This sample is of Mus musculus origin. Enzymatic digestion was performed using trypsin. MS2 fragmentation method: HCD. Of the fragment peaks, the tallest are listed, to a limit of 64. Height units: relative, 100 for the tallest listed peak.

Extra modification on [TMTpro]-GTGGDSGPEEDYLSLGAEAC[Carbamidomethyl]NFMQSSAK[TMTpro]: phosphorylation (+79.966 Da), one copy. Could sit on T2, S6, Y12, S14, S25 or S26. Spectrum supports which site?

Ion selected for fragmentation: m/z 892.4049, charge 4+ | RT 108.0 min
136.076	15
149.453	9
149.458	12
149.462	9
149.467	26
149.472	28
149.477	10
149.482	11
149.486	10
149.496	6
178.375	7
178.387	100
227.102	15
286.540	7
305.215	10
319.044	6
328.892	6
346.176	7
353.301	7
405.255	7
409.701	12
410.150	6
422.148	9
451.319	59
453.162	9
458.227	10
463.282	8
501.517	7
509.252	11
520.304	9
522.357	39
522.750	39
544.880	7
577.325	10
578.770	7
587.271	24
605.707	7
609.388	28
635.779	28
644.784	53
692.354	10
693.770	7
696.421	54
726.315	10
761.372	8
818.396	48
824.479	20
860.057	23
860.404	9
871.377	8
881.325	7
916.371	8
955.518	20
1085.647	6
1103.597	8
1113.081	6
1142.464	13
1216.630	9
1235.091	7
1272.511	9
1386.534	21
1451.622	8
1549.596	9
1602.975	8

Result: site S6, [TMTpro]-GTGGDS[Phospho]GPEEDYLSLGAEAC[Carbamidomethyl]NFMQSSAK[TMTpro]. S6 accounts for b3 at 520.304, b4 at 577.325 and b5 at 692.354, which T2 cannot do. A modification at S6 accounts for b7 at 916.371, b9 at 1142.464 and b11 at 1386.534, whereas one at Y12 does not. Placement on S6 fits b9 at 1142.464, b11 at 1386.534 and b12 at 1549.596; placement on S14 does not.

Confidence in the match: 99%
Peak annotations:
136.076,imm Y
305.215,cleaved tag
422.148,internal C[Carbamidomethyl]NF
451.319,y1
463.282,b2
520.304,b3
522.357,y2
577.325,b4
609.388,y3
692.354,b5
696.421,y4
761.372,b6-H3PO4
818.396,b7-H3PO4
824.479,y5
916.371,b7
955.518,y6
1142.464,b9
1216.630,y8
1386.534,b11
1451.622,b12-H3PO4
1549.596,b12